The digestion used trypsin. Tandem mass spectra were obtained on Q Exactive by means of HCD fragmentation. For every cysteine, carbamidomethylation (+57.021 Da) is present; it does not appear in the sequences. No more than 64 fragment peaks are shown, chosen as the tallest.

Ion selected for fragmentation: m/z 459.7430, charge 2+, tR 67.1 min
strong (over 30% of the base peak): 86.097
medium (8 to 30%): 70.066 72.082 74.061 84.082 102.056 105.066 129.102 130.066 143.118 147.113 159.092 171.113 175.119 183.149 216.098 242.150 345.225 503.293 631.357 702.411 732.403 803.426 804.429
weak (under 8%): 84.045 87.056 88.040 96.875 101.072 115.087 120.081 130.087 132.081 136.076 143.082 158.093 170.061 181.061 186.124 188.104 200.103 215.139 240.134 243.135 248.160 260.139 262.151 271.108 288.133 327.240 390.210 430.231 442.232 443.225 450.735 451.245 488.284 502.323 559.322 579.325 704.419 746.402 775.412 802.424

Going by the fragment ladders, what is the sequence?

The precursor has m/z 459.7430 and charge 2+, which gives a neutral mass of 917.471 Da.

In the y series, reading runs from the C-terminus and begins at water plus a proton (19.018):
y1 175.119: +156.101 = R
y2 262.151: +87.032 = S
y3 390.210: +128.059 = Q
y4 503.293: +113.083 = L/I
y5 631.357: +128.064 = Q
y6 732.403: +101.046 = T
Subtracting the last y ion from MH+: 186.08 = W

This spectrum was matched to WTQIQSR, which has a computed mass of 917.472 Da. Caveat: nothing in these steps tells L from I.

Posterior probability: 0.99
Fragment ions:
m/z 86.097: imm L/I
m/z 159.092: imm W
m/z 631.357: y5
m/z 175.119: y1
m/z 74.061: imm T
m/z 732.403: y6
m/z 503.293: y4
m/z 101.072: imm Q
m/z 84.045: imm Q-NH3
m/z 390.210: y3
m/z 262.151: y2
m/z 450.735: parent-H2O++
m/z 260.139: a2
m/z 158.093: y1-NH3
m/z 288.133: b2